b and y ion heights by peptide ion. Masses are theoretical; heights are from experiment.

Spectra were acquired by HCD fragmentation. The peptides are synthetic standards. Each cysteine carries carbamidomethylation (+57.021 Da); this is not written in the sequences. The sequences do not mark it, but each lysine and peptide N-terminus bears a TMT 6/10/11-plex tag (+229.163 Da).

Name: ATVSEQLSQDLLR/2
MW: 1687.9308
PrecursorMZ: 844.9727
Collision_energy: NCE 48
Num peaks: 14
175.119 999 y1
288.203 150 y2
301.207 599 b1
401.287 669 y3
402.255 539 b2
501.323 370 b3
516.314 60 y4
588.355 360 b4
717.398 350 b5
844.489 40 y7
845.457 280 b6
958.541 50 b7
972.547 60 y8
1188.622 40 y10

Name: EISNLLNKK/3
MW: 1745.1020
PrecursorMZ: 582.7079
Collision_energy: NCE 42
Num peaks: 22
359.213 999 b1
367.270 60 y2^2+
376.276 500 y1
424.292 100 y3^2+
472.297 370 b2
480.834 130 y4^2+
537.376 80 y5^2+
559.329 210 b3
594.397 60 y6^2+
637.913 230 y7^2+
673.372 470 b4
685.924 60 b8^2+
694.456 180 y8^2+
733.534 80 y2
786.456 410 b5
847.577 180 y3
899.540 140 b6
960.661 100 y4
1013.583 90 b7
1073.745 40 y5
1187.788 10 y6
1274.820 30 y7

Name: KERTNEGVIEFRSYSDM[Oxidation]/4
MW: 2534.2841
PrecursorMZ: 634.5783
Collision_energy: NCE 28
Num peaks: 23
166.053 638 y1
281.080 194 y2
368.112 83 y3
406.240 83 b6^3+
425.247 111 b7^3+
458.270 361 b8^3+
495.965 389 b9^3+
538.979 361 b10^3+
582.255 28 y9^2+
588.002 28 b11^3+
608.856 55 b6^2+
637.367 166 b7^2+
640.035 194 b12^3+
669.046 55 b13^3+
686.901 555 b8^2+
723.400 278 b14^3+
752.411 444 b15^3+
774.309 28 y6
790.753 999 b16^3+
807.964 111 b10^2+
921.377 111 y7
1050.420 139 y8
1163.504 55 y9